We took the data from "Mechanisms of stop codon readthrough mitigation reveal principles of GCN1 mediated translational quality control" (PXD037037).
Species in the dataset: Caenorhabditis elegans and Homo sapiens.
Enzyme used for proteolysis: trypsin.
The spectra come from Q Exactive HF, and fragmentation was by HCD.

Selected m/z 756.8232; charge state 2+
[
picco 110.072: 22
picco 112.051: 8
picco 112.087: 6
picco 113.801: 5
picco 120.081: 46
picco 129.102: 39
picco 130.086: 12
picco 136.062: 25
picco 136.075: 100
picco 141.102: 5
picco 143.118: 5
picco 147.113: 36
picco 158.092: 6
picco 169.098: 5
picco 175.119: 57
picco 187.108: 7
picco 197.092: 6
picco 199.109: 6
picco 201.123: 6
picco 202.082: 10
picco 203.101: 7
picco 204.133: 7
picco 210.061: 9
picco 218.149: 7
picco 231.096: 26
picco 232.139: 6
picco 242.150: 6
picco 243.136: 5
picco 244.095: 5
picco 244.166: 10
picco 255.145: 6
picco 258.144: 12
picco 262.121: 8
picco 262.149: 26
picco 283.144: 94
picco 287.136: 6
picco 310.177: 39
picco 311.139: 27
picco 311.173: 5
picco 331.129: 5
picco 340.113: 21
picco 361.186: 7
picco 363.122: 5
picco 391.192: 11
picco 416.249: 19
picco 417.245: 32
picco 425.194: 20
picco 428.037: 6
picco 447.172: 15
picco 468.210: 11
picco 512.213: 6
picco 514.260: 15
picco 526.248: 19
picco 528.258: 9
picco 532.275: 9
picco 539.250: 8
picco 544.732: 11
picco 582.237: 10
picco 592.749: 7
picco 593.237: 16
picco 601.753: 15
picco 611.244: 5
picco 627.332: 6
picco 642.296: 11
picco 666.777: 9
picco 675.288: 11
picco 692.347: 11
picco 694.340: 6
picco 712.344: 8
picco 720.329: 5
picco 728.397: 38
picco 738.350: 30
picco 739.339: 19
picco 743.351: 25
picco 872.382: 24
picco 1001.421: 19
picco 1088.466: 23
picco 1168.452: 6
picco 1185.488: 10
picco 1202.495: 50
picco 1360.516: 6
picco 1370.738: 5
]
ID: YFNSEETNHESR
Match probability: 0.99
Lower-ranked matches: n/a
Theoretical neutral mass: 1511.6277 Da
Precursor error: +2.7 ppm
Bonds covered: 11 of 11
Protein match: Zasp-like motif domain-containing protein (pqn-22, H2KZA3)
Protein's organism: Caenorhabditis elegans
Fragment assignments: 136.075 = Y immonium, 283.144 = a2, 175.119 = y1, 1202.495 = y10, 120.081 = F immonium, 311.139 = b2, 262.149 = y2, 231.096 = ET internal, 743.351 = y6, 872.382 = y7, 1088.466 = y9, 110.072 = H immonium, 1001.421 = y8, 593.237 = y10-NH3++, 447.172 = SEET internal, 601.753 = y10++, 642.296 = y5, 391.192 = y3, 544.732 = y9++, 675.288 = y11++, 1185.488 = y10-NH3, 202.082 = NS internal, 528.258 = y4, 666.777 = y11-NH3++, 203.101 = ET-CO internal, 592.749 = y10-H2O++, 158.092 = y1-NH3, 112.087 = R-NH3 immonium, 512.213 = b4